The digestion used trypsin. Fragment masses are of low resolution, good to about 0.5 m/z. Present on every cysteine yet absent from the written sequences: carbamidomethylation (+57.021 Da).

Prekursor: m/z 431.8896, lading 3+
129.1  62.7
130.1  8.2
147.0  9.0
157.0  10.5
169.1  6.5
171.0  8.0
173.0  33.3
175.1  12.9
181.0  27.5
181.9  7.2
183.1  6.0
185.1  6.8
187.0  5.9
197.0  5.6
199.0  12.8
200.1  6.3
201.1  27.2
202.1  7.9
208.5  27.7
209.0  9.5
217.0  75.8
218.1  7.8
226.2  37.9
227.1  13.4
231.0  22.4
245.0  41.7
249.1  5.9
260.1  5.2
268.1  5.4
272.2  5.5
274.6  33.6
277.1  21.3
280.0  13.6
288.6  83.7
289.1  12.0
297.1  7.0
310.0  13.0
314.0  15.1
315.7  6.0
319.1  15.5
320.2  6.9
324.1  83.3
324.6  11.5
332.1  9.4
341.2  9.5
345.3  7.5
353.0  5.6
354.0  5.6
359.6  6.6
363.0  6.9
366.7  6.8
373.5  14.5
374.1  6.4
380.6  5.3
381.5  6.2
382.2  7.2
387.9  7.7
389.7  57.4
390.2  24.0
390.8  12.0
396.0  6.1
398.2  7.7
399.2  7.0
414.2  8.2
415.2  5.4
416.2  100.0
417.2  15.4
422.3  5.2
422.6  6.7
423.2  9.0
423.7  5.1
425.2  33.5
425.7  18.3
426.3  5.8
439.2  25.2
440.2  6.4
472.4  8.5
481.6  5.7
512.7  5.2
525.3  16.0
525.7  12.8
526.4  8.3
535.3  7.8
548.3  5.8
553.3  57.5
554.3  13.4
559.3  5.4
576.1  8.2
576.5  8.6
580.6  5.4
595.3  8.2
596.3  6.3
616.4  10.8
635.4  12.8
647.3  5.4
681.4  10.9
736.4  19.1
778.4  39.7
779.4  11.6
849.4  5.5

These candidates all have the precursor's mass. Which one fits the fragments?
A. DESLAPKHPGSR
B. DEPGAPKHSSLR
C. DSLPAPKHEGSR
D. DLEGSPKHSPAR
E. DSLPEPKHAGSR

The peptide is DESLAPKHPGSR (A). The counts of b and y ions that match are 16 for A, 6 for B, 4 for C, 4 for D and 4 for E.

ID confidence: high, 99%
Assigned peaks: y1 +R at 175.1; y3 +GS at 319.1; y4 +P at 416.2; y5 +H at 553.3; y5 2+ at 277.1; y6 +K at 681.4; y6 2+ at 341.2; y7 +P at 778.4; y7 2+ at 389.7; y8 +A at 849.4; y8 2+ at 425.2; y10 2+ +SL at 525.3; b2 +DE at 245.0; b3 +S at 332.1; y4-H2O at 398.2; b6-H2O at 595.3; a2 at 217.0; y4 isotope at 417.2; y5 isotope at 554.3; y7 isotope at 779.4